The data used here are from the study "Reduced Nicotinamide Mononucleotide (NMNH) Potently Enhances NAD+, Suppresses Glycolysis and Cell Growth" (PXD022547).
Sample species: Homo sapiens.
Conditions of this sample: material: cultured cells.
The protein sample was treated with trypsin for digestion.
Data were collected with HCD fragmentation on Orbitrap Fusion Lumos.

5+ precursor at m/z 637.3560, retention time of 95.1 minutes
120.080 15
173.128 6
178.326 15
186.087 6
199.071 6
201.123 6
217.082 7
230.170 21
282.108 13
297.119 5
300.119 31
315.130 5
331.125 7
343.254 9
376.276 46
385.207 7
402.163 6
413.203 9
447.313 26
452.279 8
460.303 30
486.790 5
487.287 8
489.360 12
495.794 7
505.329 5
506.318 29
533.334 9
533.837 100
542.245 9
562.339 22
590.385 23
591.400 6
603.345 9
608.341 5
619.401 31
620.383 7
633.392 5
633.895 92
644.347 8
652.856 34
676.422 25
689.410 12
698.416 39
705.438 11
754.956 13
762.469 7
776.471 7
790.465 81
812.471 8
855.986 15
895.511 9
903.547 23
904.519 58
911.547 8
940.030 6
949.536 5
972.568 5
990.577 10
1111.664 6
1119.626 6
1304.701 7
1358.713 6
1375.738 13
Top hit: [TMT6plex]-LYIGNLSENAAPSDLESIFK[TMT6plex]DAK[TMT6plex]
Estimated confidence: almost certain, 99%
PTMs: a TMT 6/10/11-plex tag on the N-terminus, a TMT 6/10/11-plex tag on K20 and a TMT 6/10/11-plex tag on K23; Theoretical neutral mass: 3181.7479 Da; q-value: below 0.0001; Protein's organism: Homo sapiens; Neutral mass: 3181.744 Da; Stretches of unproven order: N9-A10, S17-I18
Fragment ions: {"376.276": "y1", "447.313": "y2", "562.339": "y3", "460.303": "y4++", "533.837": "y5++", "633.895": "y7++", "698.416": "y8++", "754.956": "y9++", "812.471": "y10++", "855.986": "y11++", "904.519": "y12++", "603.345": "y12+++", "940.030": "y13++", "343.254": "b1", "506.318": "b2", "619.401": "b3", "676.422": "b4", "790.465": "b5", "903.547": "b6", "990.577": "b7", "1119.626": "b8", "1304.701": "b10", "1375.738": "b11", "689.410": "y8-H2O++", "895.511": "y12-H2O++", "972.568": "b7-H2O", "1358.713": "b11-NH3", "762.469": "a5", "173.128": "internal LS-CO", "186.087": "internal NA", "199.071": "internal SE-H2O", "201.123": "internal LS", "217.082": "internal SE", "282.108": "internal PSD-H2O", "297.119": "internal ENA-H2O", "300.119": "internal PSD", "315.130": "internal ENA", "331.125": "internal SEN", "402.163": "internal SENA", "413.203": "internal PSDL", "542.245": "internal PSDLE", "120.080": "immonium F", "230.170": "intact tag"}